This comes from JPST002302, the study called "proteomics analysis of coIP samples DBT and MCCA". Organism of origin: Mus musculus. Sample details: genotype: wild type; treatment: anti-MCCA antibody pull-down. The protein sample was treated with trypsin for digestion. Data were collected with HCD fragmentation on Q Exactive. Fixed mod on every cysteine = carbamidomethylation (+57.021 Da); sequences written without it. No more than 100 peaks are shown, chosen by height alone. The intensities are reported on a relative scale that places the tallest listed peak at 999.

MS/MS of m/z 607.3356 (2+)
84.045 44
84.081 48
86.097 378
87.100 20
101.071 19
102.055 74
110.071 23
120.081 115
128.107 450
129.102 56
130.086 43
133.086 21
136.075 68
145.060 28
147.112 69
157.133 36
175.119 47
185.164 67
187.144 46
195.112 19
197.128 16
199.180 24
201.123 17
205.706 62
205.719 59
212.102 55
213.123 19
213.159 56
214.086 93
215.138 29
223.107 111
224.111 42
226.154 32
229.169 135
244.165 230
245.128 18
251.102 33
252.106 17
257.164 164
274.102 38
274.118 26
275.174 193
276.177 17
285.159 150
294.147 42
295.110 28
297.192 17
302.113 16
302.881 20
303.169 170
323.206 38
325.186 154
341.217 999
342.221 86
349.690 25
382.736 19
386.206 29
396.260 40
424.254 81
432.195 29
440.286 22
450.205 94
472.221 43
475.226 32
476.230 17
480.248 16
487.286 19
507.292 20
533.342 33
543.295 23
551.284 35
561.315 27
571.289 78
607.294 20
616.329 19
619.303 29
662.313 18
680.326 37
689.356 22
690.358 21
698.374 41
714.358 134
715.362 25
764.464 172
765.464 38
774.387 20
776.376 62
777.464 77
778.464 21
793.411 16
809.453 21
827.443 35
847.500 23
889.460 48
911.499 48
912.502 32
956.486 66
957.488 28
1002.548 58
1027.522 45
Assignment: (ac)-LFM(ox)PNLVPPK
Reliability: 0.85
Competing matches: another sequence or form - 0.15
Formula: C58H92N12O14S | Explained intensity: 62% | Backbone bonds with an ion: 6 of 9 | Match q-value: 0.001 | Protein: Troponin T, cardiac muscle (Tnnt2, P50752) | Observed mass: 1212.657 Da | Stretches of unproven order: L1-F2, P4-L6
Peak assignments: 341.217 is y3; 128.107 is a1; 86.097 is imm. L/I; 244.165 is y2; 275.174 is a2; 764.464 is y7; 303.169 is b2; 325.186 is internal PNL; 285.159 is b2-H2O; 120.081 is imm. F; 450.205 is b3; 342.221 is y3+i; 424.254 is internal PNLV; 147.112 is y1; 185.164 is internal LV-CO; 129.102 is y1-H2O; 213.159 is internal LV; 212.102 is internal PN; 911.499 is y8; 84.081 is imm. K-NH3; 472.221 is internal M(ox)PNL; 130.086 is y1-NH3; 323.206 is y3-H2O; 765.464 is y7+i; 912.502 is y8+i; 226.154 is y2-H2O; 386.206 is b3-CH4SO; 432.195 is b3-H2O; 295.110 is internal FM(ox); 847.500 is y8-CH4SO; 440.286 is y4; 809.453 is b7-CH4SO; 87.100 is imm. L/I+i; 774.387 is b6; 195.112 is internal PP; 382.736 is y7²⁺; 276.177 is a2+i; 197.128 is internal VP